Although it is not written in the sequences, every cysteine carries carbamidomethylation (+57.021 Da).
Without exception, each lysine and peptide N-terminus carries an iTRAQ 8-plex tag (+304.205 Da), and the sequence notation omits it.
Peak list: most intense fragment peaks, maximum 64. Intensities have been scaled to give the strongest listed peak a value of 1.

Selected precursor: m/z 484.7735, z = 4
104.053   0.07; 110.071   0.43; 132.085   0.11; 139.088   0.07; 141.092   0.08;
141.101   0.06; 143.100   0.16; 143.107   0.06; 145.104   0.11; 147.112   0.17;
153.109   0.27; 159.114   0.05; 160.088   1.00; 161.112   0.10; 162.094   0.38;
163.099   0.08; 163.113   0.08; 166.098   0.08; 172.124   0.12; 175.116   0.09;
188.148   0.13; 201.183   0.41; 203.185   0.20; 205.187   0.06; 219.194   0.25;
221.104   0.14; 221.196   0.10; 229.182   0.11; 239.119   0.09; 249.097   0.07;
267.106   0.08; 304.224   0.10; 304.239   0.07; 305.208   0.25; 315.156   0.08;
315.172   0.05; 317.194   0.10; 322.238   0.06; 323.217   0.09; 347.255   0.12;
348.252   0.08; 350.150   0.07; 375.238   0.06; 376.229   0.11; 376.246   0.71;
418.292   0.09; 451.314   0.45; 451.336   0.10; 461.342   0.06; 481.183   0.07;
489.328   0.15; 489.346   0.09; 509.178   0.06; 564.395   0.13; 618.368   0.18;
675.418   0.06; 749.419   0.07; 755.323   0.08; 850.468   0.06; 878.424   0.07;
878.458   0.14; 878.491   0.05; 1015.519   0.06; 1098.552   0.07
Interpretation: ALEMEHTQQLK 99%
Modified residues: only the fixed ones
Elemental formula: C70[13C]14H142N22[15N]2O25S
Calculated monoisotopic mass: 1935.0709 Da
Precursor error: -3.1 ppm
Explained intensity: 32%
Bonds covered: 8 of 10
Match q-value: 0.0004
From protein: Dysbindin (Dtnbp1, Q91WZ8)
Position in protein: 181-191
Taxon: Mus musculus
Order not shown by the fragments: T7-Q9
Annotation: [(104.05, "immonium M"), (110.07, "immonium H"), (305.21, "cleaved tag"), (348.25, "a(1)+"), (376.25, "b(1)+"), (451.31, "y(1)+"), (461.34, "a(2)+"), (489.33, "b(2)+"), (564.40, "y(2)+"), (618.37, "b(3)+"), (675.42, "y(3)-NH3+"), (749.42, "b(4)+"), (878.46, "b(5)+"), (1015.52, "b(6)+"), (1098.55, "b(7)-H2O+")]

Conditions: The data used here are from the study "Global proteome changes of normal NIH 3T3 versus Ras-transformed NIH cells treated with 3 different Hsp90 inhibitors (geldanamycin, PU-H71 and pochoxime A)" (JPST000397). This sample is of Mus musculus origin. The peptides result from digestion with trypsin. Note that the instrument was TripleTOF 5600.